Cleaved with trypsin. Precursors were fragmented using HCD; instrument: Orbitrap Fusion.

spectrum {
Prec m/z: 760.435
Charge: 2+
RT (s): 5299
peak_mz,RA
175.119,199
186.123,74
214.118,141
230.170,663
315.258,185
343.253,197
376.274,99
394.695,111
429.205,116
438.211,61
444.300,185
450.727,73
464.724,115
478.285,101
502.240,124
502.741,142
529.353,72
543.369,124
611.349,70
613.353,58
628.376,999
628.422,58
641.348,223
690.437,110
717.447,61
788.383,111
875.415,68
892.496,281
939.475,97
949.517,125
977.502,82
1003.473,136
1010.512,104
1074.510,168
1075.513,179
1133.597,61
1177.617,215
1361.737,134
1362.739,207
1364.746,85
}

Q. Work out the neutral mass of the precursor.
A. In daltons, 1518.855, from (m/z − 1.00728) × 2.

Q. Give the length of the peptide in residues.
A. Number of residues: 12.

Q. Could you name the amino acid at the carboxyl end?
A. Arginine, written R.

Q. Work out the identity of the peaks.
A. 175.119 (y1 +R) | 628.376 (y6) | 977.502 (y9 +FSD) | 1177.617 (y11 +TV) | 343.253 (b1 +[TMT6plex]-I) | 444.300 (b2 +T) | 543.369 (b3 +V) | 690.437 (b4 +F) | 892.496 (b6 +SD) | 949.517 (b7 +G) | 1133.597 (b9 +PS) | 611.349 (y6-NH3) | 315.258 (a1) | 230.170 (cleaved tag)

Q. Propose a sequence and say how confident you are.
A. [TMT6plex]-ITVFSDGPSVIR
Conf.: 99%

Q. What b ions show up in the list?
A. b1, b2, b3, b4, b6, b7 and b9.